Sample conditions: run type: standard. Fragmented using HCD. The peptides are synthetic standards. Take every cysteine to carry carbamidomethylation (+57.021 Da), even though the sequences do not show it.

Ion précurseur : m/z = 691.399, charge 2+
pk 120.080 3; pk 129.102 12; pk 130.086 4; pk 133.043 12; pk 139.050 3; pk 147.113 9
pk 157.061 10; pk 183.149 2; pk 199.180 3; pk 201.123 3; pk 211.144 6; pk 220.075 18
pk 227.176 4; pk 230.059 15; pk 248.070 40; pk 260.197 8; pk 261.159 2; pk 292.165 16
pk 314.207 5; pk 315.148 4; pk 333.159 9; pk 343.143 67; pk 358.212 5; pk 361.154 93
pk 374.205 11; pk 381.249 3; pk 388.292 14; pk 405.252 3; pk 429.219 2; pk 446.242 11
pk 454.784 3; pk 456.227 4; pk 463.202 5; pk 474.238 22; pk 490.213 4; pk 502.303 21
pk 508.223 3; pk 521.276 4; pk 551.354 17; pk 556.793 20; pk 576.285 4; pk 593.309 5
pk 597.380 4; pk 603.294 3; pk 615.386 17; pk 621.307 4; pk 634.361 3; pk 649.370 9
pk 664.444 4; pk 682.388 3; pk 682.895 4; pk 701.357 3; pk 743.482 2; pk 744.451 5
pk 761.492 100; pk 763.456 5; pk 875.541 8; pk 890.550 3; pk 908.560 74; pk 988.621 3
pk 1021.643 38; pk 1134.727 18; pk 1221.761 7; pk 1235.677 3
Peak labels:
| m/z | ion |
|---|---|
| 147.113 | y1 +K |
| 260.197 | y2 +I |
| 388.292 | y3 +K |
| 551.354 | y4 +Y |
| 664.444 | y5 +I |
| 761.492 | y6 +P |
| 381.249 | y6^2 |
| 908.560 | y7 +F |
| 454.784 | y7^2 |
| 1021.643 | y8 +L |
| 1134.727 | y9 +L |
| 1221.761 | y10 +S |
| 248.070 | b2 +CS |
| 361.154 | b3 +L |
| 474.238 | b4 +L |
| 621.307 | b5 +F |
| 1235.677 | b10 |
| 129.102 | y1-18 |
| 130.086 | y1-17 |
| 230.059 | b2-18 |
| 343.143 | b3-18 |
| 456.227 | b4-18 |
| 603.294 | b5-18 |
| 133.043 | a1 |
| 220.075 | a2 |
| 333.159 | a3 |
| 446.242 | a4 |
| 593.309 | a5 |
| 682.388 | parent-18^2 |
| 183.149 | internal-PI-28 |
| 199.180 | internal-LL-28 |
| 201.123 | internal-SL |
| 211.144 | internal-PI |
| 227.176 | internal-LL |
| 261.159 | internal-LF |
| 292.165 | internal-YK |
| 314.207 | internal-SLL |
| 358.212 | internal-LFP |
| 374.205 | internal-PIY |
| 405.252 | internal-IYK |
| 502.303 | internal-PIYK |
| 521.276 | internal-FPIY |
| 615.386 | internal-PIYKI |
| 120.080 | imm(F) |
| 682.895 | parent-18^2+i |
Call: CSLLFPIYKIK - 0.99
PTMs: only the fixed ones | Residues whose order the peaks leave open: none